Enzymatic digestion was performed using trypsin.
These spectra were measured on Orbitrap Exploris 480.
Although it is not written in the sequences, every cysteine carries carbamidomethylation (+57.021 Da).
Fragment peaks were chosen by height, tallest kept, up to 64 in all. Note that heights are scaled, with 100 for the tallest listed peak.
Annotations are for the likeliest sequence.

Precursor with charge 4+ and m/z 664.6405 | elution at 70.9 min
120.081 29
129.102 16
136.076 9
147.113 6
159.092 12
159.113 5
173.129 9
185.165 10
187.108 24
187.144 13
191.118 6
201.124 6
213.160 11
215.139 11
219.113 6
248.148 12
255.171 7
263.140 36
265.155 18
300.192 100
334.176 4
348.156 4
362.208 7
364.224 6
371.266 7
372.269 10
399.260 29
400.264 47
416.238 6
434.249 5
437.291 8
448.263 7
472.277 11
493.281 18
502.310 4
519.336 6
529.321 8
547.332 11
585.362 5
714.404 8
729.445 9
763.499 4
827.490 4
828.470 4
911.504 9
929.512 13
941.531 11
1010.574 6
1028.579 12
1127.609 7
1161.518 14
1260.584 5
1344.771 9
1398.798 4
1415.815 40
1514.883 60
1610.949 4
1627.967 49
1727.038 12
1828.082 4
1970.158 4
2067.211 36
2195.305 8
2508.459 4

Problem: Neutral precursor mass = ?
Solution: 2654.533 Da, the result of (m/z minus 1.00728) times 4.

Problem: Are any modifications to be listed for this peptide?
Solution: No.

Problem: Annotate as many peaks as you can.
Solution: 120.081 (F immonium); 129.102 (y1-18); 147.113 (y1); 159.113 (y3^2); 185.165 (int. VI-28); 191.118 (a2); 201.124 (y2-17); 213.160 (int. VI); 219.113 (b2); 300.192 (y3-17); 348.156 (b3); 911.504 (b9-18); 929.512 (b9); 1010.574 (b10-18); 1028.579 (b10); 1344.771 (y13); 1398.798 (y14-17); 1415.815 (y14); 1514.883 (y15); 1610.949 (y16-17); 1627.967 (y16); 1727.038 (y17); 1828.082 (y18); 1970.158 (y20); 2067.211 (y21); 2195.305 (y22); 2508.459 (y25)

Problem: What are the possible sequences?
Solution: FAELKPAATVIVATVRALKMNGGVAK [almost certain]
Another precursor seems to contribute: SLWNLELPVEK [z=2] - 472.277 (y4); 585.362 (y5); 714.404 (y6); 827.490 (y7); 941.531 (y8); 1127.609 (y9)